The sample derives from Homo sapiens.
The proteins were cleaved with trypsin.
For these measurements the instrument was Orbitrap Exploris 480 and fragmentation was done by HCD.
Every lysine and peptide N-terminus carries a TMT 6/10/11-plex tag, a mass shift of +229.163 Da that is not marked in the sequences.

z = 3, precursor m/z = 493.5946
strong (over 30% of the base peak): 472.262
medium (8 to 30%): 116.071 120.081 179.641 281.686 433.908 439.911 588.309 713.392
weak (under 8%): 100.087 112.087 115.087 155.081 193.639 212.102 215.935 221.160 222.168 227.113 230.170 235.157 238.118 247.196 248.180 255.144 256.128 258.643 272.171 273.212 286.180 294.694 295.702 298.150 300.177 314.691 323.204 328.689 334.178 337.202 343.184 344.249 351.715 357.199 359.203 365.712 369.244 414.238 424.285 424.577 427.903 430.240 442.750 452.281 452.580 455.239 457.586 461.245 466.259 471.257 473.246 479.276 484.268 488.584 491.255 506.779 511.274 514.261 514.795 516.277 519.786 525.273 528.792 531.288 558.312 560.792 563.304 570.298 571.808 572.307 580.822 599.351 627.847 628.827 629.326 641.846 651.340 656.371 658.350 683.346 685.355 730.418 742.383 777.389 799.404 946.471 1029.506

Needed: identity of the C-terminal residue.
Proline, i.e. P.

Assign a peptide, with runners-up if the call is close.
- RM(ox)FGGPGTASRP	0.99

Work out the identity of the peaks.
[(472.262, "p-CH4SO³⁺"), (588.309, "y6"), (120.081, "F immonium"), (116.071, "y1"), (430.240, "y4"), (193.639, "b1²⁺"), (230.170, "tag ion"), (343.184, "y7²⁺"), (685.355, "y7"), (531.288, "y5"), (112.087, "R-NH3 immonium"), (334.178, "y7-H2O²⁺"), (799.404, "y9"), (255.144, "y2-NH3"), (946.471, "y10"), (359.203, "y3"), (516.277, "b2-NH3"), (570.298, "y6-H2O"), (742.383, "y8"), (730.418, "b5-CH4SO"), (258.643, "b2-NH3²⁺"), (777.389, "b5-NH3"), (525.273, "b8²⁺"), (238.118, "PGT-H2O internal"), (514.261, "y5-NH3"), (212.102, "GGP internal"), (272.171, "y2"), (1029.506, "y11-CH4SO"), (256.128, "PGT internal"), (560.792, "b9²⁺")]

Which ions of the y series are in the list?
y1, y2, y3, y4, y5, y6, y7, y8, y9 and y10.

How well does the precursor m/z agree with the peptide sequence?
The m/z calculates to 493.5960, so the error is -2.9 ppm.

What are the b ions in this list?
b1, b8 and b9.